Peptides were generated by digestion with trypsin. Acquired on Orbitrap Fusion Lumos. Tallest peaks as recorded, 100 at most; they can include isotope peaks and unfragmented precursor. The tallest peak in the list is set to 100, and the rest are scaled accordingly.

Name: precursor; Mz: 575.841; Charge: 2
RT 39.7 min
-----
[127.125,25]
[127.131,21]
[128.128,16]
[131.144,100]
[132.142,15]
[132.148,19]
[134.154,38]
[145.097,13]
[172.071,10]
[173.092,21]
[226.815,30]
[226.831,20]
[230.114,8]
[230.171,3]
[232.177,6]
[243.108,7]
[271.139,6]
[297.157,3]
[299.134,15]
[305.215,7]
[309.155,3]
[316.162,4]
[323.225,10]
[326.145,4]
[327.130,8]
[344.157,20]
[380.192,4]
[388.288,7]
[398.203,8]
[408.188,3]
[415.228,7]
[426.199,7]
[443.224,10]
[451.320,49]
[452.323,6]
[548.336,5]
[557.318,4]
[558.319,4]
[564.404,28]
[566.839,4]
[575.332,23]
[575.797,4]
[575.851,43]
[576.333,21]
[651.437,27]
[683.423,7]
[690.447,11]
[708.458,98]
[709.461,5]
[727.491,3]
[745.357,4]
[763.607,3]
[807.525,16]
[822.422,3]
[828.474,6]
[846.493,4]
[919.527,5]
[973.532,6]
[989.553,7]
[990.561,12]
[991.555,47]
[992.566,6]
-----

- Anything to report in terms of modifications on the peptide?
  Yes, as follows: a TMTpro tag on K9.

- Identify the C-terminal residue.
  Lysine (K).

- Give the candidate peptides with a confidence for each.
  TAGNVGSLK(tmtpro)
Confidence: 0.99
Could also be: none

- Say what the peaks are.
  reporter ion 131.144, y4+ 708.458, y1+ 451.320, reporter ion 134.154, y2+ 564.404, y3+ 651.437, reporter ion 127.125, b2+ 173.092, reporter ion 127.131, b4+ 344.157, reporter ion 132.148, y5+ 807.525, reporter ion 128.128, reporter ion 132.142, a2+ 145.097, y4-H2O+ 690.447, GN internal 172.071, b5+ 443.224, b3+ 230.114, b4-NH3+ 327.130, whole tag 305.215, b5-NH3+ 426.199, AGN internal 243.108, a5+ 415.228, y1+ isotope 452.323, GNV internal 271.139, y4+ isotope 709.461, parent-H2O++ 566.839, b4-H2O+ 326.145, a4+ 316.162

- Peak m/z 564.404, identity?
  The ion at m/z 564.404 is y2+, corresponding to the last 2 residues (LK), charge 1+.

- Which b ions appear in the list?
  b2, b3, b4 and b5.

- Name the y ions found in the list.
  y1, y2, y3, y4 and y5.

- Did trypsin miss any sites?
  No site was missed.